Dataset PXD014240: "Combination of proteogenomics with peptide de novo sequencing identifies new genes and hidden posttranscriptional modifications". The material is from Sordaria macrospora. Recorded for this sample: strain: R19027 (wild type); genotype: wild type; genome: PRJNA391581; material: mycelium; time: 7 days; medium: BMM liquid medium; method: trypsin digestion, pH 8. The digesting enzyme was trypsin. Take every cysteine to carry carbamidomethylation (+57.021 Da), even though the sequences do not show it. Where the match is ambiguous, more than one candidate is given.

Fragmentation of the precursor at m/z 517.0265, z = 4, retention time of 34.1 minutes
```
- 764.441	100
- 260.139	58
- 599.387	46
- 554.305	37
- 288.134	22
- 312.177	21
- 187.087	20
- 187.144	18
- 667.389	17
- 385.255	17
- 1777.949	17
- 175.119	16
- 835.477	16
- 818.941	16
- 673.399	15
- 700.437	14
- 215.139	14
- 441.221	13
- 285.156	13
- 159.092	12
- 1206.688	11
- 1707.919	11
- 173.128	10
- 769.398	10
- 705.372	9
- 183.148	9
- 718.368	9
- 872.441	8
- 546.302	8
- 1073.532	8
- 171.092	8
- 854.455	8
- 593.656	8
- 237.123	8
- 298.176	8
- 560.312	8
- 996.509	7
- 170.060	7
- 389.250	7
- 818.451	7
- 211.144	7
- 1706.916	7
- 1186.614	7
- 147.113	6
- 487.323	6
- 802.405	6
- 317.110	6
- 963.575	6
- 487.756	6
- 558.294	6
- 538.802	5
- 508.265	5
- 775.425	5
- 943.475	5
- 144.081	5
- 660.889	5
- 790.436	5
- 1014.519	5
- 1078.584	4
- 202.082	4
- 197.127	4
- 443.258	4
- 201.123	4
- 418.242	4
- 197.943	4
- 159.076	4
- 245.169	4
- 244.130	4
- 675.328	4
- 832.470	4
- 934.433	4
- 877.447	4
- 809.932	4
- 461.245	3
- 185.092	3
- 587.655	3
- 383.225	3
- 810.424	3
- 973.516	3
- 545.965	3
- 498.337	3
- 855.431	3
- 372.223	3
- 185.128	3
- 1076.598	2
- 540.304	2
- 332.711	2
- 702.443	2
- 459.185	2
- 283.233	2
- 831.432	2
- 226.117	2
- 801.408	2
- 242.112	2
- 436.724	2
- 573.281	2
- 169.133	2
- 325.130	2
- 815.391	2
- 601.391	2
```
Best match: TWAASNDIKDKAPLLEHR [99%]
PTMs: none
Molecular formula: C91H145N27O28
Monoisotopic mass: 2064.0752 Da
Precursor mass error: +0.8 ppm
Explained intensity: 47%
Organism: Sordaria macrospora
Residues the ladder does not order: T1-W2, S5-I8, K9-D10
Identified fragments:
ion	m/z
internal-AS	159.08
imm W	159.09
y(1)	175.12
internal-PL-CO	183.15
internal-SN	202.08
internal-PL	211.14
internal-KD	244.13
a(2)	260.14
b(2)	288.13
y(2)	312.18
internal-SND	317.11
internal-KDK	372.22
y(7)^2	418.24
y(3)	441.22
internal-KDKA	443.26
y(14)^3	545.97
y(4)	554.31
y(5)	667.39
y(6)	764.44
y(14)-NH3^2	809.93
y(14)^2	818.45
y(7)	835.48
y(8)	963.58
y(17)-H2O^2	973.52
y(10)	1206.69
y(15)	1706.92
y(15) 13C	1707.92
y(16)	1777.95